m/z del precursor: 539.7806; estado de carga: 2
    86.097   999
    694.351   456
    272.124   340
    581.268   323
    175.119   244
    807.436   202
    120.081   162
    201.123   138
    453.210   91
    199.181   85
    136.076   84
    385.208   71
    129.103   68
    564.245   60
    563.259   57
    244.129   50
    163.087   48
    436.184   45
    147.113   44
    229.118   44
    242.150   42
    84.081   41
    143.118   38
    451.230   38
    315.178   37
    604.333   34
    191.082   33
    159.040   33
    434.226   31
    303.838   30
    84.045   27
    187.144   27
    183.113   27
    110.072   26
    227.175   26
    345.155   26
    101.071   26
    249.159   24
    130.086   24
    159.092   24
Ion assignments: {"175.119": "y_1", "453.210": "y_3", "581.268": "y_4", "694.351": "y_5", "807.436": "y_6", "159.040": "b_1", "272.124": "b_2", "385.208": "b_3", "436.184": "y_3-NH3", "563.259": "y_4-H2O", "564.245": "y_4-NH3", "244.129": "a_2", "199.181": "internal IL-CO", "227.175": "internal IL", "242.150": "internal IQ", "84.045": "immonium Q-NH3", "86.097": "immonium L/I", "101.071": "immonium Q", "136.076": "immonium Y"}
Call: [Carbamyl]-DILIQYDR
Reliability: very likely, 90%
Formula: C47H75N13O16
Calculated mass: 1077.5455 Da
Precursor error: +1.1 ppm
Share of listed intensity explained: 77%
Cleavages seen: 6 of 7
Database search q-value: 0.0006
Source protein: Small ribosomal subunit protein uS9 (Rps16, P14131)
Neutral mass: 1077.547 Da
Residues whose order the peaks leave open: Y6-D7

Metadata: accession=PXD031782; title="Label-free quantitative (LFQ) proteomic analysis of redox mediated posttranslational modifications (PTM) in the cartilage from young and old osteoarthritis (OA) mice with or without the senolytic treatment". In terms of species, the sample is from Mus musculus. The sample: strain: C57BL/6; material: knee joint cartilage; health: osteoarthritis (anterior cruciate ligament transection). The digest was prepared with trypsin. Mass spectrometer: Q Exactive HF.